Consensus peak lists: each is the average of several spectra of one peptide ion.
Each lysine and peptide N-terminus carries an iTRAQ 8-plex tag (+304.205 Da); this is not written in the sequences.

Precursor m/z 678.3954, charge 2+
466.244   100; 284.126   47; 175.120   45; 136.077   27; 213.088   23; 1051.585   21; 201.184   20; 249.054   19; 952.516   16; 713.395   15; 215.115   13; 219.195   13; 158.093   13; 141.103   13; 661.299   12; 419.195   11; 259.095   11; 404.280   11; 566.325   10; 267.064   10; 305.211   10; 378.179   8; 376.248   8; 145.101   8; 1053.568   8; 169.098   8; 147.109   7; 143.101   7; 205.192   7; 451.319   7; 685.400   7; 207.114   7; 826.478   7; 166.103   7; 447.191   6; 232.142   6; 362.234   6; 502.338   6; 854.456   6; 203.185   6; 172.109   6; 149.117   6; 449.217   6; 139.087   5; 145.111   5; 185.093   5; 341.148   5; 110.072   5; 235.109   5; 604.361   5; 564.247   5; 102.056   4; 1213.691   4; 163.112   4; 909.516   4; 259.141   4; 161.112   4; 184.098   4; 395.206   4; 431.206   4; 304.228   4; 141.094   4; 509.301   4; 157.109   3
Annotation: 102.056 imm. E | 136.077 imm. Y | 157.109 y1-H2O | 158.093 y1-NH3 | 175.120 y1 | 259.141 y2-NH3 | 305.211 cleaved tag | 404.280 b1 | 502.338 y4 | 826.478 a5 | 854.456 b5 | 952.516 y8
Shortlist:
1. VSAYELITR 0.90
Modified residues: only the fixed ones
Chemical formula: C54[13C]7H102N15[15N]O18
Intensity explained: 22%
Backbone bonds with an ion: 3 of 8
Protein match: Alanine racemase, biosynthetic (alr, P0A6B4)
Protein positions: 340-348
Taxon: Escherichia coli

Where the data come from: Sample from Escherichia coli. Fragmentation = HCD.